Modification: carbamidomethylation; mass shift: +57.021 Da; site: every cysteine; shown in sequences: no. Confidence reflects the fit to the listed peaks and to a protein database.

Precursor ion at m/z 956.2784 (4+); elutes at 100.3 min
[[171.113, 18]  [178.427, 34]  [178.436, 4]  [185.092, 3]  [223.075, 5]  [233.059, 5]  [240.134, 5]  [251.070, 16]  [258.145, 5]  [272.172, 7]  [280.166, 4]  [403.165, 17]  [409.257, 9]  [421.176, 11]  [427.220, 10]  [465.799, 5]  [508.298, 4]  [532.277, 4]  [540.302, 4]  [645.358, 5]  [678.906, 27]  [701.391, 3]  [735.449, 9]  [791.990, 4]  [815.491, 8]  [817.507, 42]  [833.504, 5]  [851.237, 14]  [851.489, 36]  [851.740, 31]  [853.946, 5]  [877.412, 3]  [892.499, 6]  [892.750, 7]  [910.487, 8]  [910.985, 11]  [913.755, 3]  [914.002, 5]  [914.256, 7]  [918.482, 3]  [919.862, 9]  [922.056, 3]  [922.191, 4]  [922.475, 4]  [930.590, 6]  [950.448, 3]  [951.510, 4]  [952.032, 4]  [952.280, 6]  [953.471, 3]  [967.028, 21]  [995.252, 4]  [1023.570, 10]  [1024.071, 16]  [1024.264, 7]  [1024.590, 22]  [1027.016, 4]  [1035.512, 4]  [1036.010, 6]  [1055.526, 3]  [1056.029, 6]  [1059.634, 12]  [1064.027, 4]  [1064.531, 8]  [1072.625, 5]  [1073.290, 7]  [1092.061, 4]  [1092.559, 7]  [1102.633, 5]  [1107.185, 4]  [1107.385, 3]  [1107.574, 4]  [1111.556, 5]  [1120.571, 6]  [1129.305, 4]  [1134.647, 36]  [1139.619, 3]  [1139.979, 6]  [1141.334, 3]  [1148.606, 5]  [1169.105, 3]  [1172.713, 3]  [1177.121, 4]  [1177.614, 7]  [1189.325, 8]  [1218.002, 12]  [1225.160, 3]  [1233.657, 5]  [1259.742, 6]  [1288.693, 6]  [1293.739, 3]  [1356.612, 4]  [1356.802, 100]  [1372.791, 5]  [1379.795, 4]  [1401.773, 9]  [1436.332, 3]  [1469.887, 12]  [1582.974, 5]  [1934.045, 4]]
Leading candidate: AVSM[+31.9898]PSFSILGSDVRVPSYTLILPSLELPVLHVPR
Certainty: 0.90
Other possibilities: nothing close
Mods: dioxidation on M4
Elemental formula: C175H285N43O50S
Monoisotopic mass: 3821.0801 Da
Share of listed intensity explained: 59%
Cleavages seen: 20 of 34
Protein: Apolipoprotein B-100 (APOB, P04114)
Species: Homo sapiens
Residues whose order the peaks leave open: A1-V2, P5-S6, G11-D13, V14-V16, P17-T20, P29-L31, H32-V33, P34-R35
Peaks accounted for: 272.172 y2; 508.298 y4; 817.507 y7; 409.257 y7 2+; 930.590 y8; 465.799 y8 2+; 1059.634 y9; 1172.713 y10; 1259.742 y11; 1356.802 y12; 678.906 y12 2+; 1469.887 y13; 735.449 y13 2+; 1582.974 y14; 791.990 y14 2+; 1072.625 y19 2+; 833.504 y22 3+; 919.862 y25 3+; 995.252 y27 3+; 1024.264 y28 3+; 1073.290 y29 3+; 1134.647 y31 3+; 1218.002 y33 3+; 913.755 y33 4+; 171.113 b2; 258.145 b3; 421.176 b4; 1064.027 b20 2+; 1120.571 b21 2+; 1177.121 b22 2+; 1233.657 b23 2+; 240.134 b3-H2O; 403.165 b4-H2O; 1111.556 b21-H2O 2+; 952.032 precursor-NH3 4+; 185.092 int(PS); 223.075 int(SM[+31.9898]-CO); 233.059 int(SM[+31.9898]-H2O); 251.070 int(SM[+31.9898]); 427.220 int(PSLE); 532.277 int(PSFSI); 540.302 int(PSLEL); 645.358 int(PSFSIL); 914.002 y33 4+ isotope; 914.256 y33 4+ 2nd isotope; 952.280 precursor-NH3 4+ isotope; 1024.590 y28 3+ isotope; 1064.531 b20 2+ isotope; 1177.614 b22 2+ isotope

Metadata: The sample originates from Homo sapiens. Sample details: material: synovial fluid, immunoprecipitated; clinical group: rheumatoid arthritis. Peptides were generated by digestion with trypsin. Spectra from Orbitrap Fusion Lumos, fragmentation method HCD.